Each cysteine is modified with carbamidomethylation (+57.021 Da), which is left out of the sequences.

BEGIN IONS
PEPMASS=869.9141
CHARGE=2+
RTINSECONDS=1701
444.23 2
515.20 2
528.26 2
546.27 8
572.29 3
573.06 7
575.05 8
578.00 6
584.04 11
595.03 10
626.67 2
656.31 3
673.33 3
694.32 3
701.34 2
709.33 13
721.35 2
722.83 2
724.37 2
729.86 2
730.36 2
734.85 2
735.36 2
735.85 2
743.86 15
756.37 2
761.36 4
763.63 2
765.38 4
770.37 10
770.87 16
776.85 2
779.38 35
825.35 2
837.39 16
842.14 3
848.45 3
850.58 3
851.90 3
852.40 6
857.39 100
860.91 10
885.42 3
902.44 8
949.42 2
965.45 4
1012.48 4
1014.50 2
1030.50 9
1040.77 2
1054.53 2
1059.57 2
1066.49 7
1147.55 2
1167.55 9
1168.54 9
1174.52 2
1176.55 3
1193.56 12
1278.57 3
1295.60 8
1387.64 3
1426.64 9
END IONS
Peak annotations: {"y5": 546.27, "y6": 709.33, "y8": 837.39, "y9": 965.45, "y10": 1066.49, "y11": 1167.55, "y12": 1295.60, "y13": 1426.64, "y14++": 770.37, "b5": 444.23, "b6": 572.29, "b7": 673.33, "b9": 902.44, "b11": 1030.50, "b12": 1193.56, "b14": 1387.64, "b14++": 694.32, "b15++": 743.86, "b16++": 779.38, "y12-NH3": 1278.57, "y14-H2O++": 761.36, "b7-NH3": 656.31, "b8-H2O": 756.37, "b9-NH3": 885.42, "b11-H2O": 1012.48, "b15-H2O++": 734.85, "b16-NH3++": 770.87, "parent-H2O++": 860.91, "b15-H2O++ M+1": 735.36, "y11 M+1": 1168.54}
Peptide call: AGAIMQTTQGAYGHVAY (confident)
Modified residues: none
Molecular formula: C76H115N21O24S
Calculated monoisotopic mass: 1737.8145 Da
Error: -0.5 ppm
Share of listed intensity explained: 53%
Bonds covered: 12 of 16
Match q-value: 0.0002
Protein's organism: Staphylococcus aureus
Neutral mass: 1737.814 Da
Termini: one end was not made by the enzyme

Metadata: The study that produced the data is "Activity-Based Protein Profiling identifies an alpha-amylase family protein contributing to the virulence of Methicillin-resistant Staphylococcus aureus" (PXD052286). This one is from Staphylococcus aureus. The peptides come from proteins digested with trypsin. Instrument: LTQ Orbitrap, CID.